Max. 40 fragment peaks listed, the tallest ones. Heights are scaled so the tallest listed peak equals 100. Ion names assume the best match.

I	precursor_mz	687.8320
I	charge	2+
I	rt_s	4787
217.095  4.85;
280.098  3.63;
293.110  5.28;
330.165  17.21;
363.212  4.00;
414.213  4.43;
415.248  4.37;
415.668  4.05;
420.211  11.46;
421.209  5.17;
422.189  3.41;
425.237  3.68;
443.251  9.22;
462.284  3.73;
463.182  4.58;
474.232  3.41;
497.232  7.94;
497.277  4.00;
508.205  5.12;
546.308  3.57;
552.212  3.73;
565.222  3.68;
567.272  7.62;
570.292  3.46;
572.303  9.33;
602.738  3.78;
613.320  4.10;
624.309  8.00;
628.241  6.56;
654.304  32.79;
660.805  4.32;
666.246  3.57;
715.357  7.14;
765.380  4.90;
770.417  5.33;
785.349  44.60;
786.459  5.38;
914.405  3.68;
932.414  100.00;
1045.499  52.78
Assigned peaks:
| m/z | ion |
|---|---|
| 932.414 | y8 |
| 1045.499 | y9 |
| 785.349 | y7 |
| 654.304 | y6 |
| 330.165 | b3 |
| 420.211 | y4 |
| 572.303 | b5-H2O |
| 443.251 | b4 |
| 567.272 | y5 |
| 425.237 | b4-H2O |
| 914.405 | y8-H2O |
Proposed peptides:
* TDILFMSFDASK (confidence 99%)
Elemental formula: C62H95N13O20S | Precursor mass error: -3.1 ppm | Backbone bonds with an ion: 6 of 11 | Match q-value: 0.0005 | Protein: Uncharacterized LOC116054692 (LOC116054692, A0A8C9Y2M6)

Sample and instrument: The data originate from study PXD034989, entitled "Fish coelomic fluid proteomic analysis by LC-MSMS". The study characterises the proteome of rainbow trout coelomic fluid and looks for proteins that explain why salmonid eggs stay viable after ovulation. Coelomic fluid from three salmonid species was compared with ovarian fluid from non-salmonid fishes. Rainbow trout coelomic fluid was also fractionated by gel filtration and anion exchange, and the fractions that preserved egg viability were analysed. Cleaved with trypsin. The instrument was timsTOF Pro.